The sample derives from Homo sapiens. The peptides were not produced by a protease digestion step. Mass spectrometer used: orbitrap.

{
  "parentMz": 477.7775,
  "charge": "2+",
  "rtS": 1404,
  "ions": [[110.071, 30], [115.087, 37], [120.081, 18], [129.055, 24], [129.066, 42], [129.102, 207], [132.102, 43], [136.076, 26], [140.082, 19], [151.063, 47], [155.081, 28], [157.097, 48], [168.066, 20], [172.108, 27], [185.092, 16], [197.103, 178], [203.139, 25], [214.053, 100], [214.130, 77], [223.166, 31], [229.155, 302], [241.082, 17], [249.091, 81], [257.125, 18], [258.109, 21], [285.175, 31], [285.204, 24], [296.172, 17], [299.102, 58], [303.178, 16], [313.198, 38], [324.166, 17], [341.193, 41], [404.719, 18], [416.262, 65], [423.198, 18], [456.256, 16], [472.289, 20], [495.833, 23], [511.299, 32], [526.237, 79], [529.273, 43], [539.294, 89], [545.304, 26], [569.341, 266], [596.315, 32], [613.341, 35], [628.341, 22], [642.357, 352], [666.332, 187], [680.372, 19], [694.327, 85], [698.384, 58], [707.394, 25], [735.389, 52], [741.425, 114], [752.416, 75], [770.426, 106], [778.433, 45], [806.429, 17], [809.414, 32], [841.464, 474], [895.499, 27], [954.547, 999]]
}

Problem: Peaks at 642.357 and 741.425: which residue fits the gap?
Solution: For a gap of 99.068, the match is valine (V), with residue mass 99.068.

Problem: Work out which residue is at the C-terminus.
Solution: Leucine or isoleucine, i.e. L/I.

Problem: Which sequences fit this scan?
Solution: GRVPEGRAL
Confidence: very strong

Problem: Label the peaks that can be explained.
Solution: 132.10 -> y1 | 197.10 -> b2-17 | 203.14 -> y2 | 214.13 -> b2 | 285.20 -> a3 | 296.17 -> b3-17 | 313.20 -> b3 | 416.26 -> y4 | 511.30 -> a5 | 539.29 -> b5 | 545.30 -> y5 | 596.32 -> b6 | 642.36 -> y6 | 735.39 -> b7-17 | 741.43 -> y7 | 752.42 -> b7 | 806.43 -> b8-17 | 954.55 -> prec